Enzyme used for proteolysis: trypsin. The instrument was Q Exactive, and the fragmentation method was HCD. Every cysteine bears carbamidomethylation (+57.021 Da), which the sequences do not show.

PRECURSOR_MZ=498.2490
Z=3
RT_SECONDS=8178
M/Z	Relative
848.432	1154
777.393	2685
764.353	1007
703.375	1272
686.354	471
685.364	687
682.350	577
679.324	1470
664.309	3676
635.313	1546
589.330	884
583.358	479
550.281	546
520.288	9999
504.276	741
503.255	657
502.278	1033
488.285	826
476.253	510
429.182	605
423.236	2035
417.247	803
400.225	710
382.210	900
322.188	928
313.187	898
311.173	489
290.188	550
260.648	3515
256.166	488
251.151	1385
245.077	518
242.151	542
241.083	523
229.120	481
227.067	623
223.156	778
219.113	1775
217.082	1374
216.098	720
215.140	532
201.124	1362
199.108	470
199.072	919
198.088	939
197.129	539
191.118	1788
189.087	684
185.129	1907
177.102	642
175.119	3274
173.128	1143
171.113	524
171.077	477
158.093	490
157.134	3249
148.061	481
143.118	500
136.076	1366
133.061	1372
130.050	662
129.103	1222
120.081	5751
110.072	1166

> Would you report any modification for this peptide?
No reportable modification.

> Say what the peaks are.
120.081	F immonium
157.134	a2
158.093	y1-NH3
171.113	internal PT-CO
173.128	internal SL-CO
175.119	y1
185.129	b2
189.087	internal SE-CO
198.088	internal QS-H2O
199.072	internal SE-H2O
199.108	internal PT
201.124	internal SL
216.098	internal QS
217.082	internal SE
227.067	internal ED-H2O
242.151	internal LQ
245.077	internal ED
260.648	y4 2+
313.187	b3
322.188	y2
382.210	b4-H2O
423.236	y3
502.278	y4-H2O
520.288	y4
635.313	y5
764.353	y6

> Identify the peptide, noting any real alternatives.
ALQSLSEEDPTFR
How sure: 0.99
Alternative assignments: none close

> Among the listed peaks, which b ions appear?
b2 and b3.

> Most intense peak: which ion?
Ion y4 is the peak at m/z 520.288: the last 4 residues (PTFR), charge 1+.

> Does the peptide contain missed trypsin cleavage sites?
None were missed.

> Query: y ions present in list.
y1, y2, y3, y4, y5 and y6.